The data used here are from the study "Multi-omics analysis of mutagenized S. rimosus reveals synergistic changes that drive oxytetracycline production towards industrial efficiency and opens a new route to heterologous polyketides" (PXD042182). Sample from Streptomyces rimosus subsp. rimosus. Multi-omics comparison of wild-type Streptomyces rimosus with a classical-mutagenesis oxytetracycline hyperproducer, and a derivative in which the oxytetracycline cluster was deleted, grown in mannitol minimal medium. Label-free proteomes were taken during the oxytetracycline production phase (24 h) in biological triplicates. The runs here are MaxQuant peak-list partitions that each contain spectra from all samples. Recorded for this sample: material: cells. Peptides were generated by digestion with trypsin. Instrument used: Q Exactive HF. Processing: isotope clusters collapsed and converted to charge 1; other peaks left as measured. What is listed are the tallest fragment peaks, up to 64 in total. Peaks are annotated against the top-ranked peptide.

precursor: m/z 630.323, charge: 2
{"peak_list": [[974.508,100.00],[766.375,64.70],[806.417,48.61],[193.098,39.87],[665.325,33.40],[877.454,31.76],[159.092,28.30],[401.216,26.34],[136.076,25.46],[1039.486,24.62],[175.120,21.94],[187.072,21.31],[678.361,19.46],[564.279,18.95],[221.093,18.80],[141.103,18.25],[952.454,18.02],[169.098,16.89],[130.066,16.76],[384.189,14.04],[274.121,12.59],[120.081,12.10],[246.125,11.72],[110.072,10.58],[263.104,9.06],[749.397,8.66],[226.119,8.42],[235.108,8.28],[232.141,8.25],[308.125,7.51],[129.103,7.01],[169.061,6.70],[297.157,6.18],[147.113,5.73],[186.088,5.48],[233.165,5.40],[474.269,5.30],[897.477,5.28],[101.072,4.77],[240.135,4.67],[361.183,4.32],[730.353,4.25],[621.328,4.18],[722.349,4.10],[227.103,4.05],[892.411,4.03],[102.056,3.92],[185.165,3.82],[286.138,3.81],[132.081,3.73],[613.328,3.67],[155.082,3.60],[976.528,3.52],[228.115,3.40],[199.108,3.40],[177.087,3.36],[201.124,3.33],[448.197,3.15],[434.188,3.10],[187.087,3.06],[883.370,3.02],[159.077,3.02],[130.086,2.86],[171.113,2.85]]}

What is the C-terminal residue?
R = arginine.

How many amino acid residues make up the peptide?
Length: 13 residues.

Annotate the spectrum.
175.120 -> y1 +R, 232.141 -> y2 +G, 361.183 -> y3 +E, 474.269 -> y4 +I, 678.361 -> y6 +GF, 749.397 -> y7 +A, 806.417 -> y8 +G, 877.454 -> y9 +A, 974.508 -> y10 +P, 187.072 -> b2 +EG, 286.138 -> b3 +V, 169.061 -> b2-H2O, 564.279 -> b7-H2O, 102.056 -> a1, 159.077 -> a2, 186.088 -> GAG internal, 226.119 -> PAG internal, 297.157 -> PAGA internal, 120.081 -> imm. F

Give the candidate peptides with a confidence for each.
#1 EGVPAGAGFIEGR | confident, 99%

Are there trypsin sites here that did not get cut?
None present.

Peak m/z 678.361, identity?
Ion: y6. m/z: 678.361. Corresponds to the last 6 residues (GFIEGR), charge 1+.

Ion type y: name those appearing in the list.
y1, y2, y3, y4, y6, y7, y8, y9 and y10.

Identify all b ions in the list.
b2 and b3.